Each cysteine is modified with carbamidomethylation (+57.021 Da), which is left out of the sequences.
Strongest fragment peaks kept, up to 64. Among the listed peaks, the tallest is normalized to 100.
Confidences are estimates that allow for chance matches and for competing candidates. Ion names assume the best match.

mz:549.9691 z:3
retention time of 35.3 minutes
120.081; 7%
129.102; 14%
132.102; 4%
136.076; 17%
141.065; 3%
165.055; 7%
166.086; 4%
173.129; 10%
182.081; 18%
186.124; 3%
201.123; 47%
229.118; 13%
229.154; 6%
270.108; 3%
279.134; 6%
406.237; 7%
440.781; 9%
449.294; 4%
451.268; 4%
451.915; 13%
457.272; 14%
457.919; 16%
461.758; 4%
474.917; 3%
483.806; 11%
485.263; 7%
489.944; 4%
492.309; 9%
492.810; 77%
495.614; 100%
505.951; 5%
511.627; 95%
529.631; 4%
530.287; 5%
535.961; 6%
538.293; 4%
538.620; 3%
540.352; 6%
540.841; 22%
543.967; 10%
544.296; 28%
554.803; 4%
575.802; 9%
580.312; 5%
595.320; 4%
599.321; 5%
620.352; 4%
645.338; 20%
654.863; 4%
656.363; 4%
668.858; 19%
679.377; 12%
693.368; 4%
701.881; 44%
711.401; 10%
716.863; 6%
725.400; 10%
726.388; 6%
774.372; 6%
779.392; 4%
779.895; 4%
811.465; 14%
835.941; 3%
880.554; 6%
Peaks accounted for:
* 511.627 = y12 3+
* 201.123 = a2
* 701.881 = y11-NH3 2+
* 544.296 = precursor-NH3 3+
* 645.338 = y10-NH3 2+
* 668.858 = b11-NH3 2+
* 182.081 = y1
* 136.076 = immonium Y
* 229.118 = b2
* 679.377 = y5
* 543.967 = precursor-H2O 3+
* 725.400 = b12-NH3 2+
* 575.802 = y9 2+
* 485.263 = b8 2+
* 726.388 = b6
* 580.312 = y4
* 599.321 = b10 2+
* 595.320 = b5-NH3
* 451.268 = y3
* 461.758 = y7 2+
Peptide candidates: {"DLLRNNSRVERLY": 0.99}
PTMs: none | Chemical formula: C70H118N24O22 | Theoretical neutral mass: 1646.8853 Da | Explained intensity: 45% | Bond coverage: 8 of 12 | Species: Homo sapiens | Residues the ladder does not order: L3-R4, S7-R8, R11-L12

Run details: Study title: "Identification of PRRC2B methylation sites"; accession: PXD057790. Source species: Homo sapiens. Recorded for this sample: strain: HEK 293T; extract: chymotrypsin digest. Digestion of the proteins employed chymotrypsin. For these measurements the instrument was Q Exactive and fragmentation was done by HCD.